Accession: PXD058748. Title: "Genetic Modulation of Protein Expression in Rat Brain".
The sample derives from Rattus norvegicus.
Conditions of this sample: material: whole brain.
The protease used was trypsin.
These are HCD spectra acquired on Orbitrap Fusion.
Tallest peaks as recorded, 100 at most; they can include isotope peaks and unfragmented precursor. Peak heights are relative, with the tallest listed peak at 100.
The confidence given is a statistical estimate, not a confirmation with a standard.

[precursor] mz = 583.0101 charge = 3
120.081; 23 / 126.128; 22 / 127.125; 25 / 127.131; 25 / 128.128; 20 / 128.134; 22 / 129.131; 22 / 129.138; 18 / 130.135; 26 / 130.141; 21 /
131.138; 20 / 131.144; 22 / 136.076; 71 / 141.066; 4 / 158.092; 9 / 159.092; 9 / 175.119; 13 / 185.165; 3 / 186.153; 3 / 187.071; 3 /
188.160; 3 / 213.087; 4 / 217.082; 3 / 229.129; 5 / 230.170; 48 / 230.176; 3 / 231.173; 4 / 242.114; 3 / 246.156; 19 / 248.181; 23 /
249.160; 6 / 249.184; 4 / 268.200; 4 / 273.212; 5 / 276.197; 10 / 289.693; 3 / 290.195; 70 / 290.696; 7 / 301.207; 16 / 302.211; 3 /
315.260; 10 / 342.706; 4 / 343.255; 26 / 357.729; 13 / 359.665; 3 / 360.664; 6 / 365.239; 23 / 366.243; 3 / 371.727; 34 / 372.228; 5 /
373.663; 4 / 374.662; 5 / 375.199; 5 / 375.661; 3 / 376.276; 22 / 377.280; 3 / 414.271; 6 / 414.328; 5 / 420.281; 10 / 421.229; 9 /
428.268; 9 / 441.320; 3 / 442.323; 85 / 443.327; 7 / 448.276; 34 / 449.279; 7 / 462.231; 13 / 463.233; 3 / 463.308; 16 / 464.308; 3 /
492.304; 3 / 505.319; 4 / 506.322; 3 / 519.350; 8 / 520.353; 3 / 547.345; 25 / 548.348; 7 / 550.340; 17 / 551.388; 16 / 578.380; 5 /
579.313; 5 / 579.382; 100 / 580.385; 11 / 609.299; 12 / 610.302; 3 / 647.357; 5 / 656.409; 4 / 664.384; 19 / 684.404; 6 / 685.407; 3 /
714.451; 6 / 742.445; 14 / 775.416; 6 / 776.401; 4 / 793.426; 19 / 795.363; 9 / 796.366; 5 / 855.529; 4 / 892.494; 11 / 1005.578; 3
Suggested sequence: [TMT6plex]-IVHYLVENSSK[TMT6plex]
Certainty: 99%
Also possible: -
Calculated monoisotopic mass: 1746.0082 Da
Backbone bonds with an ion: 10 of 10
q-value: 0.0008
Precursor neutral mass: 1746.008 Da
Order taken from the database: none
Assignments: 126.128 tag reporter, 127.125 tag reporter, 127.131 tag reporter, 128.128 tag reporter, 128.134 tag reporter, 129.131 tag reporter, 129.138 tag reporter, 130.135 tag reporter, 130.141 tag reporter, 131.138 tag reporter, 131.144 tag reporter, 136.076 immonium Y, 230.170 tag ion, 231.173 tag ion M+1, 290.195 b3++, 290.696 b3++ M+1, 315.260 a1, 343.255 b1, 371.727 b4++, 372.228 b4++ M+1, 376.276 y1, 377.280 y1 M+1, 414.328 a2, 428.268 b5++, 442.323 b2, 443.327 b2 M+1, 463.308 y2, 464.308 y2 M+1, 550.340 y3, 551.388 a3, 579.382 b3, 580.385 b3 M+1, 647.357 y4-NH3, 664.384 y4, 714.451 a4, 742.445 b4, 775.416 y5-H2O, 776.401 y5-NH3, 793.426 y5, 855.529 b5, 892.494 y6, 1005.578 y7